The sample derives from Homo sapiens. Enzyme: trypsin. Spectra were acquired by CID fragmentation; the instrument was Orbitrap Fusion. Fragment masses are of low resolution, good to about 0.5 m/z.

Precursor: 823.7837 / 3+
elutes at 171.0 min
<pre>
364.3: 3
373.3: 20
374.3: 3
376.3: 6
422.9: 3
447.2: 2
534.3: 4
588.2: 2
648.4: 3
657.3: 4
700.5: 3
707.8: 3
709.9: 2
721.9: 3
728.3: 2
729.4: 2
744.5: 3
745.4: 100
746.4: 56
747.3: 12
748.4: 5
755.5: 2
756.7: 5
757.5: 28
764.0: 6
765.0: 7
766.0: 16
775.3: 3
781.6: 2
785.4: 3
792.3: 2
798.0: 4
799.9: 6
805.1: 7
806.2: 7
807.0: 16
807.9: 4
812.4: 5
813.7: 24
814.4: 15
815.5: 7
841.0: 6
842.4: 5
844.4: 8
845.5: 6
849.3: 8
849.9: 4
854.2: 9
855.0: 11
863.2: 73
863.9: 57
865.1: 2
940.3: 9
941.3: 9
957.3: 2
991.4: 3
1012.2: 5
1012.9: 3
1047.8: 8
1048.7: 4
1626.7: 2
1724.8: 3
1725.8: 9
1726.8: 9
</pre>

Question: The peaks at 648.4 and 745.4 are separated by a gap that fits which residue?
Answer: It works out to 97.0, which fits proline (P) (residue mass 97.1).

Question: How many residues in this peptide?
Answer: Residues: 21.

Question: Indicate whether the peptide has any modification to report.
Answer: Yes, report a TMT 6/10/11-plex tag on K21.

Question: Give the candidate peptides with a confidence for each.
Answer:
#1 FDHGAEAIVPTLFNLVPNSAK(+229.16) (99%)

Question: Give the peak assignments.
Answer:
745.4,y5
863.2,b16++
746.4,y5 M+1
813.7,b15++
373.3,y5++
940.3,b9
844.4,y6
1047.8,b20++
376.3,y1
1012.2,b19++
534.3,y3
648.4,y4
1724.8,b16
447.2,y2